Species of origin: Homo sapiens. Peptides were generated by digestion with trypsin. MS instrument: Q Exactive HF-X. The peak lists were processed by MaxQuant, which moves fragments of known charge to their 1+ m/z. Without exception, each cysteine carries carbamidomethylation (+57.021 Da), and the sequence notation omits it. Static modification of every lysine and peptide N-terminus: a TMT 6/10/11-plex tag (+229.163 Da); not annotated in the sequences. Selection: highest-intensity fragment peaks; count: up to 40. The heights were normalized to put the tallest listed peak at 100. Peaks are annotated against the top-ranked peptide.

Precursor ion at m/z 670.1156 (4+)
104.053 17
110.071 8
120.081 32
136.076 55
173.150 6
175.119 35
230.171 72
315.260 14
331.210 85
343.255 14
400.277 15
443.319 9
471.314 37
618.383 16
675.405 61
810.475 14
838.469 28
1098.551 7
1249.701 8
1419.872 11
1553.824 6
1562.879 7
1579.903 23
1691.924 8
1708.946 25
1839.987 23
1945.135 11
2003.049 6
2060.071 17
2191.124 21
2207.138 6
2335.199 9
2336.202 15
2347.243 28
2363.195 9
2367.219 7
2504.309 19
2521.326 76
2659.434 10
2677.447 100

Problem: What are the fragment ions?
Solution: {"175.119": "y1 +R", "331.210": "y3 +GV", "1419.872": "y9", "1579.903": "y10 +C", "1708.946": "y11 +E", "1839.987": "y12 +M", "2003.049": "y13 +Y", "2060.071": "y14 +G", "2207.138": "y15 +F", "2335.199": "y17 +GA", "343.255": "b1 +I", "400.277": "b2 +G", "471.314": "b3 +A", "618.383": "b4 +F", "675.405": "b5 +G", "838.469": "b6 +Y", "1098.551": "b8 +ME", "2347.243": "b15", "1562.879": "y10-NH3", "1691.924": "y11-NH3", "315.260": "a1", "443.319": "a3", "810.475": "a6", "2677.447": "precursor", "104.053": "M immonium", "120.081": "F immonium", "136.076": "Y immonium", "230.171": "tag ion", "2336.202": "y17 iso1"}

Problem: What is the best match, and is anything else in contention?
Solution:
  IGAFGYMECSAKTKDGVR (prob. 0.99)

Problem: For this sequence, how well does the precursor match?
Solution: Calculated m/z: 670.1157; error: -0.1 ppm.

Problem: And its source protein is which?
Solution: Transforming protein RhoA (RHOA, P61586), residues 151 to 168.

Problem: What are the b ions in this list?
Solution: b1, b2, b3, b4, b5, b6, b8 and b15.

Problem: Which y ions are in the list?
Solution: y1, y3, y9, y10, y11, y12, y13, y14, y15 and y17.